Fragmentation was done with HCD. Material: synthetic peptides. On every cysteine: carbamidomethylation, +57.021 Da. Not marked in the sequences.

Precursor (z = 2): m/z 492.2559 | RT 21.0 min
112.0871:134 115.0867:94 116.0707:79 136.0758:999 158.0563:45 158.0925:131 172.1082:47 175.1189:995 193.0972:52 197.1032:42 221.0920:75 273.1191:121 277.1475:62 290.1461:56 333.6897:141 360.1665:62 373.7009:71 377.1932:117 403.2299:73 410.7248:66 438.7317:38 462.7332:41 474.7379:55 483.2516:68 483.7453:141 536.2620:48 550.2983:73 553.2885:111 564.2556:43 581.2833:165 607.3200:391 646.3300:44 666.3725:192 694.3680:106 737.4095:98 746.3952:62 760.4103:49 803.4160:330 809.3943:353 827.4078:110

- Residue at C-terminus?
  Arginine [R].

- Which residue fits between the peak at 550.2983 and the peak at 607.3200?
  Spacing 57.0217 -> glycine (G), residue mass 57.0215.

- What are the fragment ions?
  112.09 is imm. R-NH3, 136.08 is imm. Y, 158.09 is y1-NH3, 175.12 is y1, 193.10 is a2, 221.09 is b2, 273.12 is y2-NH3, 290.15 is y2, 360.17 is b3-NH3, 373.70 is y6-NH3++, 377.19 is b3, 403.23 is y3, 410.72 is y7++, 483.25 is prec-H2O++, 483.75 is prec-NH3++, 550.30 is y4, 553.29 is a5, 564.26 is b5-NH3, 581.28 is b5, 607.32 is y5, 666.37 is a6, 694.37 is b6, 746.40 is y6-NH3, 803.42 is y7-NH3, 809.39 is b7

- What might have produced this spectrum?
  YGRGFIDR - 0.99

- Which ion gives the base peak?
  The peak at m/z 136.0758 belongs to imm. Y, i.e. the immonium ion of tyrosine.

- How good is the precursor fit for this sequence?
  Compared with the calculated m/z (492.2565), the error amounts to -1.2 ppm.

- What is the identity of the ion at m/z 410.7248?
  The peak at m/z 410.7248 is assigned to y7++, which represents the last 7 residues (GRGFIDR), charge 2+.